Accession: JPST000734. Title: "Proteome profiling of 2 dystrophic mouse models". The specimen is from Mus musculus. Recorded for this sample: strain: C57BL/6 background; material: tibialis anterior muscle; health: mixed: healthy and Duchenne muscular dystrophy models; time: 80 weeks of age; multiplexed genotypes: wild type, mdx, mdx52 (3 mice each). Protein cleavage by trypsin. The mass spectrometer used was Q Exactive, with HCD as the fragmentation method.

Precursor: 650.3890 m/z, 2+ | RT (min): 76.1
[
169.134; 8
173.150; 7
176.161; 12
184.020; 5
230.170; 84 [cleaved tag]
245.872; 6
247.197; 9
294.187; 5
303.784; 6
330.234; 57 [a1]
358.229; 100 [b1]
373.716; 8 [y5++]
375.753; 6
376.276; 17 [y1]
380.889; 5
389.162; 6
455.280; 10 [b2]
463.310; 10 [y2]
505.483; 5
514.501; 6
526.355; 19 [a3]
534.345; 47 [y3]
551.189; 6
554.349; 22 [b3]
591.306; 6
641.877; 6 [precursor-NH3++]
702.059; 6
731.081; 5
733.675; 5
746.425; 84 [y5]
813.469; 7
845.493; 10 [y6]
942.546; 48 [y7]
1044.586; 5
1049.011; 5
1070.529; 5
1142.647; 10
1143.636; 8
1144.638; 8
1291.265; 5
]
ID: (+229.16)-QPVPDASK(+229.16)
Match confidence: 99%
Modified residues: a TMT 6/10/11-plex tag on the N-terminus and a TMT 6/10/11-plex tag on K8 | Molecular formula: C52[13C]8H100N12[15N]2O17 | Theoretical neutral mass: 1298.7600 Da | Intensity explained: 76% | Bond coverage: 6 of 7 | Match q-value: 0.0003 | From protein: PDZ and LIM domain protein 7 (Pdlim7, Q3TJD7) | Position in protein: 138-145 | Protein's organism: Mus musculus | Order taken from the database: P4-D5